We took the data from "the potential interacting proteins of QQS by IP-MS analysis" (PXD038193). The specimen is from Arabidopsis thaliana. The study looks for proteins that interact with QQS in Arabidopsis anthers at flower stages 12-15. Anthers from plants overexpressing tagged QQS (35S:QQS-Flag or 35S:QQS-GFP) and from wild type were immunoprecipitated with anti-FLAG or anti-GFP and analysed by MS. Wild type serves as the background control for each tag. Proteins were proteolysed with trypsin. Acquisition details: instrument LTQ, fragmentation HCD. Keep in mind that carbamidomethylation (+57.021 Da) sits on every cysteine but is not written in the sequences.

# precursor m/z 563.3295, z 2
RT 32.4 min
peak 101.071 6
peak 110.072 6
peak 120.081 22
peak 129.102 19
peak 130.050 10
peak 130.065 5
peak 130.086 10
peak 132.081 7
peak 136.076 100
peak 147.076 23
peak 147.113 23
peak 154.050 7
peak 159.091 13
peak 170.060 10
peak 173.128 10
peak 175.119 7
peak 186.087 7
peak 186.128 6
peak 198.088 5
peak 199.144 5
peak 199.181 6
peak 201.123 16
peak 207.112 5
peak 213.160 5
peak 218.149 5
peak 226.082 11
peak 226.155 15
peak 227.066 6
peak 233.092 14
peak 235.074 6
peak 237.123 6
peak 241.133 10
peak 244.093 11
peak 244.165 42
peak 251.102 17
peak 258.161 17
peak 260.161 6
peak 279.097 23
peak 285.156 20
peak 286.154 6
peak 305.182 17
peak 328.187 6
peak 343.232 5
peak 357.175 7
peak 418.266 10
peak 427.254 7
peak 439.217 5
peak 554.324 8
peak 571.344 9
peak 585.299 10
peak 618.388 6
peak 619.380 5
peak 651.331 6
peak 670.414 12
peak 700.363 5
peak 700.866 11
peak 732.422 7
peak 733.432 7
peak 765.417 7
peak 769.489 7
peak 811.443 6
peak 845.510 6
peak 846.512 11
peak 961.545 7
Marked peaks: 147.113 = y1 +K, 244.165 = y2 +P, 343.232 = y3 +V, 571.344 = y5 +VE, 670.414 = y6 +V, 769.489 = y7 +V, 244.093 = b2 +QD, 357.175 = b3 +I, 129.102 = y1-18, 130.086 = y1-17, 226.155 = y2-18, 226.082 = b2-18, 227.066 = b2-17, 439.217 = b4-17, 765.417 = b7-18, 961.545 = b9-18, 101.071 = a1, 554.324 = p-18^2, 328.187 = internal-DIV, 427.254 = internal-DIVV
Candidates, best first:
* QDIVVVEVPK, firm
Modifications: none | Calculated monoisotopic mass: 1124.6441 Da | Matched intensity: 30% | Precursor neutral mass: 1124.644 Da | Residues the ladder does not order: Q1-D2, V6-E7